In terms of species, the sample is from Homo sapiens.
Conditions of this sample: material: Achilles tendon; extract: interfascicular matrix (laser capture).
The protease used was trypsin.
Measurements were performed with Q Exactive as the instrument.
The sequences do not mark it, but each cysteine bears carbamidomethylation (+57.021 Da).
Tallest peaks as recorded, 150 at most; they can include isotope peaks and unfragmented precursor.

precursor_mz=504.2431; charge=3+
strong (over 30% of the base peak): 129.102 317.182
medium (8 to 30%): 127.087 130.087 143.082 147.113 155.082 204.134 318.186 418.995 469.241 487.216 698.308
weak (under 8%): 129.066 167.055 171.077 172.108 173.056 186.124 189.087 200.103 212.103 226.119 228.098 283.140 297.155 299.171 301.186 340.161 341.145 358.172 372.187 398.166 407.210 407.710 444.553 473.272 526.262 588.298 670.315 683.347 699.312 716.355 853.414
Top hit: GDKGEPGGPGADGVP[+15.9949]GK, medium, 75%
Precursor neutral mass: 1509.707 Da
What each peak is: y3 = 317.182, y1-H2O = 129.102, y2 = 204.134, y1 = 147.113, internal PG = 155.082, internal PG-CO = 127.087, y3 iso1 = 318.186, b5 = 487.216, b8 = 698.308, y1-NH3 = 130.087, internal PGA = 226.119, b4-NH3 = 341.145, y8 = 716.355, internal PGG = 212.103, y9^2 = 407.210, internal PGADG = 398.166, y3-H2O = 299.171, y2-H2O = 186.124, b4-NH3^2 = 171.077, b4 = 358.172, b3-H2O = 283.140, y10-NH3 = 853.414, b2 = 173.056, b4-H2O = 340.161, a8 = 670.315, b8 iso1 = 699.312, y5 = 473.272, y6 = 588.298, y9^2 iso1 = 407.710, internal GA = 129.066